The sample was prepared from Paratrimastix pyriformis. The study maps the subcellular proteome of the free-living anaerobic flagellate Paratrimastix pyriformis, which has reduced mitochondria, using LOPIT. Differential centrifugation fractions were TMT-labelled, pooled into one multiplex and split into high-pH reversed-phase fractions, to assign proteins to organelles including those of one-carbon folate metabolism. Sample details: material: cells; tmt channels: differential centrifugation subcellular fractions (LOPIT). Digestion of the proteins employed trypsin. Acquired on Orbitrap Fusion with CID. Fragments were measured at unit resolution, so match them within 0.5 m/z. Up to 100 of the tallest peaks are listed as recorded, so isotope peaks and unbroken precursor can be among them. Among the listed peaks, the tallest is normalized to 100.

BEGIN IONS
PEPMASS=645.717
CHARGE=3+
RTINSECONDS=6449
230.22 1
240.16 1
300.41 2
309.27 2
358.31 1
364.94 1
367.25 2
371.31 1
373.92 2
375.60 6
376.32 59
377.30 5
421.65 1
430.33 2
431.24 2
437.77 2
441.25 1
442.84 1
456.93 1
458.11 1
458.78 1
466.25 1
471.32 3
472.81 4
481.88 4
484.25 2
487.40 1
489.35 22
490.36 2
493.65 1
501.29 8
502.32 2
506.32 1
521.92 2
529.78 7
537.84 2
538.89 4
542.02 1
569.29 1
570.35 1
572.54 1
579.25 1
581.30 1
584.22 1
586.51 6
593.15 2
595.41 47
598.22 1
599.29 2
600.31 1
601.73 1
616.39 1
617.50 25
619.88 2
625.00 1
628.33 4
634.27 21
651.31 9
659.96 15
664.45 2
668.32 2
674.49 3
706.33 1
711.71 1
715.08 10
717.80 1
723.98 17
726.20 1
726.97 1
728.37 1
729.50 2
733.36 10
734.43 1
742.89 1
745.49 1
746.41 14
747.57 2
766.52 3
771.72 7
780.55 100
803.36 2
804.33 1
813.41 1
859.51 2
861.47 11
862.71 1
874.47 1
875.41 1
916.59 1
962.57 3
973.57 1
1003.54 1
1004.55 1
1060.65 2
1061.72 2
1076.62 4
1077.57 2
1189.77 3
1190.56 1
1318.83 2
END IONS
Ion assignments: y1 (376.32), y2 (489.35), y3 (617.50), y4 (746.41), y4++ (373.92), y5 (859.51), y5++ (430.33), y7++ (537.84), b3 (634.27), b4 (733.36), b5 (861.47), b6 (962.57), b6++ (481.88), b7 (1076.62), b7++ (538.89), b8 (1189.77), b8++ (595.41), b9 (1318.83), b9++ (659.96), b11++ (780.55), y4-NH3 (729.50), b6-H2O++ (472.81), b8-H2O++ (586.51), b10-H2O++ (715.08), y9++ or b9-H2O++ (651.31), b10++ or y10-H2O++ (723.98), y1 M+1 (377.30), y2 M+1 (490.36), b4 M+1 (734.43), y4 M+1 (747.57), b7 M+1 (1077.57)
Putative peptide: [TMT6plex]-QLYVQTNLEQIK[TMT6plex]
Confidence: 99%
Runners-up: n/a
Modifications: a TMT 6/10/11-plex tag on the N-terminus and a TMT 6/10/11-plex tag on K12; Elemental formula: C82[13C]8H149N19[15N]2O25; Share of listed intensity explained: 78%; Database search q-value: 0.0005; Order taken from the database: Q1-Y3